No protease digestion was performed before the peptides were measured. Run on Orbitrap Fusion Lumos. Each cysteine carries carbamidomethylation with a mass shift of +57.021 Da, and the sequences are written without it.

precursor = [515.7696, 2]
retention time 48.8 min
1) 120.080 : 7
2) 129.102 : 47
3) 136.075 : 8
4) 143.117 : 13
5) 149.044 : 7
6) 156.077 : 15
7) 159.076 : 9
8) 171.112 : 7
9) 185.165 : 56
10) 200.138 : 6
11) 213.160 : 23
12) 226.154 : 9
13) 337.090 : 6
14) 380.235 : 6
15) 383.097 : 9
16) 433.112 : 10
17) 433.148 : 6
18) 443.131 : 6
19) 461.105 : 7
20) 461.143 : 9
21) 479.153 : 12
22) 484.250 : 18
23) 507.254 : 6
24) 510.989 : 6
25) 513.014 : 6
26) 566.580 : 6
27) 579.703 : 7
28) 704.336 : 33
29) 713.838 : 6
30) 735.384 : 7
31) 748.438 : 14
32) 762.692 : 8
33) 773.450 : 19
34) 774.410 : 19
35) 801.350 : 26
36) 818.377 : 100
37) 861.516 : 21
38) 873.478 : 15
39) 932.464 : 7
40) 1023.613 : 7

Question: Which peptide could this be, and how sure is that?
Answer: VLNGYSLQH (prob. 0.98)

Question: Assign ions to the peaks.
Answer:
  136.075 imm. Y
  156.077 y1
  185.165 a2
  213.160 b2
  484.250 y4
  507.254 p-NH3++
  704.336 y6
  801.350 y7-NH3
  818.377 y7

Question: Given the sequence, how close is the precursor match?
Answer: The error is +0.3 ppm relative to the theoretical m/z of 515.7694.

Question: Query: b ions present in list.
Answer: b2.

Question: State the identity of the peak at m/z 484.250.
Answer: m/z 484.250: y4, the last 4 residues (SLQH), charge 1+.

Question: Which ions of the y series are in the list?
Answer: y1, y4, y6 and y7.